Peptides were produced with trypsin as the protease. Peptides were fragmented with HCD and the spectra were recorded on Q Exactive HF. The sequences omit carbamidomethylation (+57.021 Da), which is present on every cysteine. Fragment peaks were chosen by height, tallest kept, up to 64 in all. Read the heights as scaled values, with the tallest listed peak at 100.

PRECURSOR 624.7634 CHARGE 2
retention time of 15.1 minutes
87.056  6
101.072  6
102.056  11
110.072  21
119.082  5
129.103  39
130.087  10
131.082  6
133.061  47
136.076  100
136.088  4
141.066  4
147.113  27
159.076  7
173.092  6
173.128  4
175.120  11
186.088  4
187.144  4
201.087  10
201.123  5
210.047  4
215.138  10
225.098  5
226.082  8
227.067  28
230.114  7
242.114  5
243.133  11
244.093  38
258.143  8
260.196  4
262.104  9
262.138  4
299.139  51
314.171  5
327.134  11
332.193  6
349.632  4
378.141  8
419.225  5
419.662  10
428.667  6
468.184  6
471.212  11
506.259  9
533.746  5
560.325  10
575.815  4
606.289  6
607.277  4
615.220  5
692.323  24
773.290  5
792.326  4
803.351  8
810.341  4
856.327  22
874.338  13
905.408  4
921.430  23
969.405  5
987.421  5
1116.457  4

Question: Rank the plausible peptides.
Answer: HSNEM(ox)TGTIEN - very strong, 99%

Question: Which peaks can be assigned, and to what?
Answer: 133.061 = y1, 244.093 = y2-H2O, 856.327 = b8-H2O, 110.072 = immonium H, 874.338 = b8, 102.056 = immonium E, 262.104 = y2, 378.141 = b7-H2O++, 428.667 = b8-H2O++, 87.056 = immonium N, 468.184 = b4, 615.220 = b5, 225.098 = b2, 987.421 = b9, 773.290 = b7, 969.405 = b9-H2O, 349.632 = b6-H2O++, 810.341 = b8-CH4SO, 1116.457 = b10

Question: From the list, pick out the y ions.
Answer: y1 and y2.

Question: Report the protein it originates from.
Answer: Uncharacterized protein C44B7.5 (C44B7.5, Q18594, Caenorhabditis elegans), residues 120 to 130.

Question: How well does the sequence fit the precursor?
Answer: Theory gives m/z 624.7617; the error is then +2.7 ppm.